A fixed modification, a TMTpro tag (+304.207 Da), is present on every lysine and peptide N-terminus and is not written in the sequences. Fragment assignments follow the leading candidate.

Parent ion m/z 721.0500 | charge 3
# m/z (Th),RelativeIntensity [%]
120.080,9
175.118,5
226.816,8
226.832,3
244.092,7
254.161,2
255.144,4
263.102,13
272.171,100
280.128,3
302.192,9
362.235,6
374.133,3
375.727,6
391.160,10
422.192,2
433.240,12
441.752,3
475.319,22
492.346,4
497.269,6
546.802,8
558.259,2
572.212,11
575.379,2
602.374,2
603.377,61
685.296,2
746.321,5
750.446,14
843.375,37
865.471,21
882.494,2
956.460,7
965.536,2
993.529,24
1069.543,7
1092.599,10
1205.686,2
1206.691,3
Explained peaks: 175.118: y1 | 272.171: y2 | 558.259: y5 | 746.321: y7 | 843.375: y8 | 422.192: y8++ | 956.460: y9 | 1069.543: y10 | 362.235: b1 | 475.319: b2 | 603.377: b3 | 750.446: b4 | 865.471: b5 | 993.529: b6 | 1092.599: b7 | 1205.686: b8 | 254.161: y2-H2O | 255.144: y2-NH3 | 575.379: a3 | 965.536: a6 | 244.092: int DQ | 263.102: int FD | 391.160: int QFD | 572.212: int PGMGND | 120.080: immonium F | 1206.691: b8 iso1
Ranking:
* GLQFDQVILPGMGNDPR	99%
Chemical formula: C89[13C]7H154N24[15N]2O28S
Calculated mass: 2160.1322 Da
Error: -1.9 ppm
Residues whose order the peaks leave open: G11-M12, G13-D15

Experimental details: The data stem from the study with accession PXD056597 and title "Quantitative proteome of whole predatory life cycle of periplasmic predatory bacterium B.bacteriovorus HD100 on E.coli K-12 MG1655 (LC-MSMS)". Sample: Bdellovibrio bacteriovorus HD100. The protease used was trypsin. Data acquired on Orbitrap Fusion Lumos.